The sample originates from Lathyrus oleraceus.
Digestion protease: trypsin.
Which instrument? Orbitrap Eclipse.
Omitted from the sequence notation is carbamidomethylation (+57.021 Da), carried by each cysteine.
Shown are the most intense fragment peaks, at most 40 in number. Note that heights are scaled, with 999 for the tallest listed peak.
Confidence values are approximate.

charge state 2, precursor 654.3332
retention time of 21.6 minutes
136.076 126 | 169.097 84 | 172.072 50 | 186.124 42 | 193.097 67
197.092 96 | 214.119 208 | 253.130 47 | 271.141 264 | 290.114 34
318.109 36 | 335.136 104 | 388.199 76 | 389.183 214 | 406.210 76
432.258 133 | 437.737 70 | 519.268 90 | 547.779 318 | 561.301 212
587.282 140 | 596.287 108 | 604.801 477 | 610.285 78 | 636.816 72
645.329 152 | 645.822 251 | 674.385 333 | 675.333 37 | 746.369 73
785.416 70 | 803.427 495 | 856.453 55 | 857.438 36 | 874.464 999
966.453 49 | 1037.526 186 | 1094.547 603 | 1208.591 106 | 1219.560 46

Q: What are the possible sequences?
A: VNGYAEIEREK
Chance of being right: 99%

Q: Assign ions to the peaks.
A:
ion	m/z
immonium Y	136.076
int NG	172.072
a2	186.124
b2-17	197.092
b2	214.119
b3-18	253.130
b3	271.141
int NGY	335.136
y3	432.258
y7^2	437.737
y8^2	519.268
y9^2	547.779
y4	561.301
y10-17^2	596.287
y10^2	604.801
prec-18^2	645.329
prec-17^2	645.822
y5	674.385
y6-18	785.416
y6	803.427
y7-18	856.453
y7-17	857.438
y7	874.464
y8	1037.526
y9	1094.547
y10	1208.591

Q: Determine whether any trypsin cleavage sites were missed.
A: Total missed: 1 (after R9).

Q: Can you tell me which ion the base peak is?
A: That's y7 at m/z 874.464, in other words the last 7 residues (AEIEREK), charge 1+.

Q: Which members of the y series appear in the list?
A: y3, y4, y5, y6, y7, y8, y9 and y10.